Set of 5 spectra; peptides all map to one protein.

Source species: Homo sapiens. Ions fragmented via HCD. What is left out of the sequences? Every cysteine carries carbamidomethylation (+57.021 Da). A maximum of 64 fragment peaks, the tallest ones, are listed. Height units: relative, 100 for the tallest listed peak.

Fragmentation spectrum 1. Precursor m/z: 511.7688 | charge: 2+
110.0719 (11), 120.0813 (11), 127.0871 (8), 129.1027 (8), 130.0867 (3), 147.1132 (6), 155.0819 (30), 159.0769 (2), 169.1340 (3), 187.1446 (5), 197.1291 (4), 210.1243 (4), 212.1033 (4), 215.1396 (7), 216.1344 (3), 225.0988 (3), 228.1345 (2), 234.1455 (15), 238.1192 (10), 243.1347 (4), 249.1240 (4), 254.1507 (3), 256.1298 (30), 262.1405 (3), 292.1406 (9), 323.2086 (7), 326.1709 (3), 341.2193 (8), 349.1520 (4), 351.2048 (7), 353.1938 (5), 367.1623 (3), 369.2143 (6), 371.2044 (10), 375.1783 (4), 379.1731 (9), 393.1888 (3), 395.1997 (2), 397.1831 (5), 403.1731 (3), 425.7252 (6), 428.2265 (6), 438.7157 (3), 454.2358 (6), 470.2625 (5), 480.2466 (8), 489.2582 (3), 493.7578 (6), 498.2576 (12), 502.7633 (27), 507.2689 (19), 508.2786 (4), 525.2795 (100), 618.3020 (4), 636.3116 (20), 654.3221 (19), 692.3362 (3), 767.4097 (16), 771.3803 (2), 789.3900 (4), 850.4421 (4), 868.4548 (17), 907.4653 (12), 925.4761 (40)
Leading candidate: PGTLEPGHSK
Certainty: 0.99
Identified fragments: 110.0719 [immonium H], 127.0871 [a2], 129.1027 [y1-18], 130.0867 [y1-17], 147.1132 [y1], 155.0819 [b2], 159.0769 [internal GT], 187.1446 [internal TL-28], 197.1291 [internal TL-18], 215.1396 [internal TL], 216.1344 [y2-18], 225.0988 [internal HS], 228.1345 [a3], 234.1455 [y2], 238.1192 [b3-18], 243.1347 [internal LE], 256.1298 [b3], 292.1406 [internal PGH], 341.2193 [a4], 351.2048 [b4-18], 353.1938 [y3-18], 369.2143 [b4], 371.2044 [y3], 379.1731 [internal PGHS], 395.1997 [b8(2+)], 425.7252 [y8-18(2+)], 428.2265 [y4], 438.7157 [b9(2+)], 454.2358 [y9-18(2+)], 470.2625 [a5], 480.2466 [b5-18], 498.2576 [b5], 502.7633 [parent-18(2+)], 507.2689 [y5-18], 525.2795 [y5], 636.3116 [y6-18], 654.3221 [y6], 767.4097 [y7], 771.3803 [b8-18], 789.3900 [b8], 850.4421 [y8-18], 868.4548 [y8], 907.4653 [y9-18], 925.4761 [y9]

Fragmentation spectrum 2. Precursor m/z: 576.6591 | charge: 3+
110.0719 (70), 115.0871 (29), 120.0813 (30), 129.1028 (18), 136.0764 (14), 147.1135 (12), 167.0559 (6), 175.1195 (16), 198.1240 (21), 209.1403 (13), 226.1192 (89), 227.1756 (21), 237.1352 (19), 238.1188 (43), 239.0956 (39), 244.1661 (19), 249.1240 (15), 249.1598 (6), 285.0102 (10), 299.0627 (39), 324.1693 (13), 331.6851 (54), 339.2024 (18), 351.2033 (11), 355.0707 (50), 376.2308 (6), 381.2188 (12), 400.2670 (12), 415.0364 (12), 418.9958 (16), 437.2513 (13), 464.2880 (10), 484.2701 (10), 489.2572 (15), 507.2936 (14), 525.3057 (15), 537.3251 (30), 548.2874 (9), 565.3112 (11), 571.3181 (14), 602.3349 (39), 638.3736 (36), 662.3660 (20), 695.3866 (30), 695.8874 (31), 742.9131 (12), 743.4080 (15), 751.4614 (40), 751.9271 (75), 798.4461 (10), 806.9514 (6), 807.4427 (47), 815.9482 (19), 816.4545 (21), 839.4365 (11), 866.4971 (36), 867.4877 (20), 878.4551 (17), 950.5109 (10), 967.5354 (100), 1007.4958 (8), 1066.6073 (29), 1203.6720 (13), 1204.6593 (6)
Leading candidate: PQLSVHVTDLTHRPK
Certainty: 0.99
Identified fragments: 110.0719 [immonium H], 129.1028 [y1-18], 147.1135 [y1], 198.1240 [a2], 209.1403 [internal VH-28], 226.1192 [b2], 237.1352 [internal VH], 244.1661 [y2], 324.1693 [internal SVH], 331.6851 [b6(2+)], 339.2024 [b3], 376.2308 [y6(2+)], 381.2188 [b7(2+)], 400.2670 [y3], 437.2513 [internal LSVH], 484.2701 [y8(2+)], 489.2572 [b9(2+)], 507.2936 [b5-18], 525.3057 [b5], 537.3251 [y4], 602.3349 [y10(2+)], 638.3736 [y5], 662.3660 [b6], 695.3866 [y12(2+)], 695.8874 [y12(2+)+i], 742.9131 [b13(2+)], 743.4080 [b13(2+)+i], 751.4614 [y6], 751.9271 [y13(2+)], 806.9514 [y14-18(2+)], 807.4427 [y14-17(2+)], 815.9482 [y14(2+)], 816.4545 [y14(2+)+i], 866.4971 [y7], 950.5109 [y8-17], 967.5354 [y8], 1066.6073 [y9], 1203.6720 [y10]

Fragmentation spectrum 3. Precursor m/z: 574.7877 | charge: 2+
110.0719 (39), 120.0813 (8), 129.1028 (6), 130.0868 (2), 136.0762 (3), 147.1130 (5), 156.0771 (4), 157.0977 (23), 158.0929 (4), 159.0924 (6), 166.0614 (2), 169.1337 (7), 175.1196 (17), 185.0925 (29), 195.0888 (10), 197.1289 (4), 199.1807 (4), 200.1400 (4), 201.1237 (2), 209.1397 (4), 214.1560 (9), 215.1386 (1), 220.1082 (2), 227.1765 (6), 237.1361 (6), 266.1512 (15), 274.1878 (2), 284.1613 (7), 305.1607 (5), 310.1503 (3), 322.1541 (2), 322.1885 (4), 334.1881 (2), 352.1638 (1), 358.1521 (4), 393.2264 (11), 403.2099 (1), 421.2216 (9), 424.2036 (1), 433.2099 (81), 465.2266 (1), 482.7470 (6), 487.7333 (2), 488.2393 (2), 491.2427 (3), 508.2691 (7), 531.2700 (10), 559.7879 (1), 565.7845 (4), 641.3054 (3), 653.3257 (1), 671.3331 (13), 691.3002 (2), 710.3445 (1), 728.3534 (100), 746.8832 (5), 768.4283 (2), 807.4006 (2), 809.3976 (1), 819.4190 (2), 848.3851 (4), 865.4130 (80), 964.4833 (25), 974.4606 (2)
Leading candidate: SPVHGYWFR
Certainty: 0.99
Identified fragments: 110.0719 [immonium H], 120.0813 [immonium F], 136.0762 [immonium Y], 157.0977 [a2], 158.0929 [y1-17], 159.0924 [immonium W], 169.1337 [internal PV-28], 175.1196 [y1], 185.0925 [b2], 195.0888 [internal HG], 197.1289 [internal PV], 209.1397 [internal VH-28], 237.1361 [internal VH], 266.1512 [b3-18], 284.1613 [b3], 305.1607 [y2-17], 322.1885 [y2], 334.1881 [internal PVH], 358.1521 [internal HGY], 393.2264 [a4], 403.2099 [b4-18], 421.2216 [b4], 433.2099 [y6(2+)], 482.7470 [y7(2+)], 487.7333 [b8(2+)], 488.2393 [b8(2+)+i], 491.2427 [y3-17], 508.2691 [y3], 531.2700 [y8(2+)], 565.7845 [parent-18(2+)], 641.3054 [b6], 653.3257 [y4-18], 671.3331 [y4], 728.3534 [y5], 848.3851 [y6-17], 865.4130 [y6], 964.4833 [y7], 974.4606 [b8]

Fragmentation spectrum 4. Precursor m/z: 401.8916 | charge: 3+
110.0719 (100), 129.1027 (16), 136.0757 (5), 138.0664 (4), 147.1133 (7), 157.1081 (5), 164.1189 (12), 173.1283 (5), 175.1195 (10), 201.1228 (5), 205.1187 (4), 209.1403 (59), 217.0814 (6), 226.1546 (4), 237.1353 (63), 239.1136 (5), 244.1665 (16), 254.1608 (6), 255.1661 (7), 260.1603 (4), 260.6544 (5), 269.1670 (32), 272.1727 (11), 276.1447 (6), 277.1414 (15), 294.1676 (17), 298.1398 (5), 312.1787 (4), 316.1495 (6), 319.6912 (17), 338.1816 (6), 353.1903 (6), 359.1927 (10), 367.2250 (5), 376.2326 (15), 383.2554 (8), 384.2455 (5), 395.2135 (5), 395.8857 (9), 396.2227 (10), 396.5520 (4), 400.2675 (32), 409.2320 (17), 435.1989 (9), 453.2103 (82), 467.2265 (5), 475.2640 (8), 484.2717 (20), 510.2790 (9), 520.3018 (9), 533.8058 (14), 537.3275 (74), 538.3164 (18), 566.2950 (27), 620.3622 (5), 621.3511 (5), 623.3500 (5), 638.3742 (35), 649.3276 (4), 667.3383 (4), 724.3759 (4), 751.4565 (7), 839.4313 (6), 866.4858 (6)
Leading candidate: HVTDLTHRPK
Certainty: 0.99
Identified fragments: 110.0719 [immonium H], 129.1027 [y1-18], 147.1133 [y1], 173.1283 [internal VT-28], 201.1228 [internal VT], 209.1403 [a2], 217.0814 [internal TD], 226.1546 [y2-18], 237.1353 [b2], 239.1136 [internal TH], 244.1665 [y2], 254.1608 [internal RP], 260.6544 [y4-17(2+)], 269.1670 [y4(2+)], 294.1676 [internal HR], 298.1398 [internal VTD-18], 316.1495 [internal VTD], 319.6912 [y5(2+)], 338.1816 [b3], 367.2250 [y6-18(2+)], 376.2326 [y6(2+)], 395.2135 [internal THR], 395.8857 [parent-18(3+)], 396.2227 [parent-18(3+)+i], 400.2675 [y3], 435.1989 [b4-18], 453.2103 [b4], 467.2265 [internal DLTH], 475.2640 [y8-18(2+)], 484.2717 [y8(2+)], 520.3018 [y4-17], 533.8058 [y9(2+)], 537.3275 [y4], 566.2950 [b5], 620.3622 [y5-18], 621.3511 [y5-17], 638.3742 [y5], 649.3276 [b6-18], 667.3383 [b6], 751.4565 [y6], 866.4858 [y7]

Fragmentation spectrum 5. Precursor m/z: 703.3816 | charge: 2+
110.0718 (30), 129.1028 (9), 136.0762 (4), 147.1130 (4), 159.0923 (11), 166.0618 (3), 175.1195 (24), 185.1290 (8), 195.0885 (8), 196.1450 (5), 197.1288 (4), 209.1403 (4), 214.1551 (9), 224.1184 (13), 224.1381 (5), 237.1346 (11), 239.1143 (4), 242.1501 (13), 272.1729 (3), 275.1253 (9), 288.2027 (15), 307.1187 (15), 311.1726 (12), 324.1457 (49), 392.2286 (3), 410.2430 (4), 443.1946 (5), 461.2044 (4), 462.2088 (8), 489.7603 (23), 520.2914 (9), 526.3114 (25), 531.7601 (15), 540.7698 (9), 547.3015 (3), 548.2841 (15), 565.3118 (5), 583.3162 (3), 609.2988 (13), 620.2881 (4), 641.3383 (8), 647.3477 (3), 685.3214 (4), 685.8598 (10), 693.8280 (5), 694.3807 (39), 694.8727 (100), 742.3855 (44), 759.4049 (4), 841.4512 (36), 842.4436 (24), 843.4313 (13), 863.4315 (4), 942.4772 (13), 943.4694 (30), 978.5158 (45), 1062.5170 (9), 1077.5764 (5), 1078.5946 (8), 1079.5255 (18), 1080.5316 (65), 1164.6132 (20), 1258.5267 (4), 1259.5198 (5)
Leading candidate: QLSVHVTDLTHR
Certainty: 0.99
Identified fragments: 110.0718 [immonium H], 175.1195 [y1], 209.1403 [internal VH-28], 214.1551 [a2], 224.1381 [b2-18], 237.1346 [internal VH], 239.1143 [internal TH], 242.1501 [b2], 311.1726 [b3-18], 410.2430 [b4-18], 489.7603 [y8(2+)], 526.3114 [y4], 547.3015 [b5-18], 548.2841 [b5-17], 565.3118 [b5], 641.3383 [y5], 647.3477 [b6-17], 694.3807 [parent-18(2+)], 694.8727 [parent-17(2+)], 742.3855 [y6], 841.4512 [y7], 863.4315 [b8-17], 978.5158 [y8], 1077.5764 [y9], 1164.6132 [y10]

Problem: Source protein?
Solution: Myeloid cell surface antigen CD33 (CD33, P20138).

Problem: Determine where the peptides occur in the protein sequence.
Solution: SPVHGYWFR (54-62), PQLSVHVTDLTHRPK (132-146), QLSVHVTDLTHR (133-144), HVTDLTHRPK (137-146), PGTLEPGHSK (150-159).

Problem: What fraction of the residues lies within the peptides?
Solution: 34 of 364 amino acid residues (9%).